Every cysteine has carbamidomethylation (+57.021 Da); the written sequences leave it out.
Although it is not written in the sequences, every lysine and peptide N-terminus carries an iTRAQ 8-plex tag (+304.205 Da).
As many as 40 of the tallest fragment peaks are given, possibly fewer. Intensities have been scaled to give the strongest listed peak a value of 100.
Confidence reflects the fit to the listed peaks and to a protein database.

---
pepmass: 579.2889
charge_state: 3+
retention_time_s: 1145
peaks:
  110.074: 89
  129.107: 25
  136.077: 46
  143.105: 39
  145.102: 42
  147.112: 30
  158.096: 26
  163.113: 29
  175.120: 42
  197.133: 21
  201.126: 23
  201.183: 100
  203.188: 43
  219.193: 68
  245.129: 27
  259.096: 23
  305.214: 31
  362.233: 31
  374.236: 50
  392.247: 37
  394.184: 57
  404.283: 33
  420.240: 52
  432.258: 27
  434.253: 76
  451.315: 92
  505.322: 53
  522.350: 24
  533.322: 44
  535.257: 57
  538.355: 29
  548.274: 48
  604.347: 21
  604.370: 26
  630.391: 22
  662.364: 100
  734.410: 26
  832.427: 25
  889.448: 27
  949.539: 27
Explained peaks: 110.07 immonium H, 175.12 y1, 245.13 y2-NH3, 305.21 whole tag, 392.25 a1, 394.18 b4++, 420.24 b1, 432.26 y4, 535.26 b2, 630.39 y6, 949.54 y9
Ranking:
1. DDHDAFTVVIGSR	0.99
PTMs: only the fixed ones; Calculated monoisotopic mass: 1734.8844 Da; Intensity explained: 28%; Measured neutral mass: 1734.845 Da

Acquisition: The sample is from Arachis hypogaea. Recorded for this sample: run type: fraction series; material: shell; extract: high-pH reversed-phase peptide fraction; itraq channels: mixed treatment conditions. Digestion enzyme: trypsin. Instrument = TripleTOF 5600.